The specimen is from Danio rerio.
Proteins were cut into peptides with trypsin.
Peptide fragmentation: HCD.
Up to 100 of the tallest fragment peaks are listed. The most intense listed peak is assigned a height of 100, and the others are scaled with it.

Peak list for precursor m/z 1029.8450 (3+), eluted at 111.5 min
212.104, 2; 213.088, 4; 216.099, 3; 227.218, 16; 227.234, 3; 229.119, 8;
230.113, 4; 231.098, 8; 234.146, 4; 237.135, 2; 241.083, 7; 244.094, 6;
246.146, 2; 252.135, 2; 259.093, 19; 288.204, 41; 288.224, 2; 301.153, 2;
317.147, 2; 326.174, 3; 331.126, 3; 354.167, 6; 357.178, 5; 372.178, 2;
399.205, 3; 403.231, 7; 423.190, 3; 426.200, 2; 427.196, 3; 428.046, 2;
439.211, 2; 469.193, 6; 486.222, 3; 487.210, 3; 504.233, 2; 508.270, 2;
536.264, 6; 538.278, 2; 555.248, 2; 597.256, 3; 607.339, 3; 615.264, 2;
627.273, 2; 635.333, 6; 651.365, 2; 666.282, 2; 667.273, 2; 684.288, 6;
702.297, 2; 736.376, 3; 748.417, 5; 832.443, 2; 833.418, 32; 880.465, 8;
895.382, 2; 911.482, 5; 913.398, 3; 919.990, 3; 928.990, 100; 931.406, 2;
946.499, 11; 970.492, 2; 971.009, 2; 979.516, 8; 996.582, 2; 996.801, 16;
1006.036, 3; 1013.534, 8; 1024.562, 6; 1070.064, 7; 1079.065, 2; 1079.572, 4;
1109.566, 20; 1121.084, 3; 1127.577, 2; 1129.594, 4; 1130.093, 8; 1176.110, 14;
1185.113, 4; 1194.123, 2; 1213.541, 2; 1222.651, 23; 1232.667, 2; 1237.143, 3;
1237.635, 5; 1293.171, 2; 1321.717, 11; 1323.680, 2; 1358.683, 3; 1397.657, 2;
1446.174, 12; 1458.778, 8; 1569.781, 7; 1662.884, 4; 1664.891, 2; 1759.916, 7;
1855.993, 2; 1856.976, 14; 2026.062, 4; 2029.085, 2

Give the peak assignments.
mz,ion
928.990,y16^2
288.204,y2
833.418,y7
1222.651,y10
1109.566,y9
259.093,b2
1856.976,y16
1321.717,y11
946.499,y8
231.098,a2
1458.778,y12
880.465,y15^2
229.119,int(LD)
979.516,y17^2
1130.093,y20^2+i
1759.916,y15
1070.064,y19-18^2
241.083,b2-18
403.231,y3
635.333,int(PPGFHV)
536.264,int(PPGFH)
469.193,b4-18
354.167,b3-18
684.288,b6-18
244.094,int(DQ)
357.178,int(LDQ)
1237.635,y22^2+i
230.113,int(QT)
1079.572,y19^2+i
1185.113,y21-17^2
1662.884,y14
1129.594,y20^2
216.099,int(QS)
1237.143,y22^2
597.256,b5-18
1121.084,y20-17^2
399.205,int(PPGF)
919.990,y16-18^2
487.210,b4
1358.683,y24^2
1006.036,y18-18^2
331.126,int(DQS)
913.398,b8-18
486.222,int(ELDQ)
301.153,int(TQA)
1079.065,y19^2
372.178,b3
615.264,b5
702.297,b6
971.009,y17-17^2
252.135,int(PPG)
538.278,int(PGFHV)
931.406,b8
439.211,int(PGFH)
651.365,int(PGFHVI)
237.135,int(HV)
317.147,int(SQT)
1213.541,b11-18
212.104,int(QT-18)

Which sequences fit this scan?
#1 EELDQSQTQATPPGFHVIYLPFADDIR (prob. 0.99)

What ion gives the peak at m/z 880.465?
The signal at m/z 880.465 is annotated y15^2: the last 15 residues (PGFHVIYLPFADDIR), charge 2+.

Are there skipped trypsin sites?
Missed cleavages: none.

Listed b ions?
b2, b3, b4, b5, b6 and b8.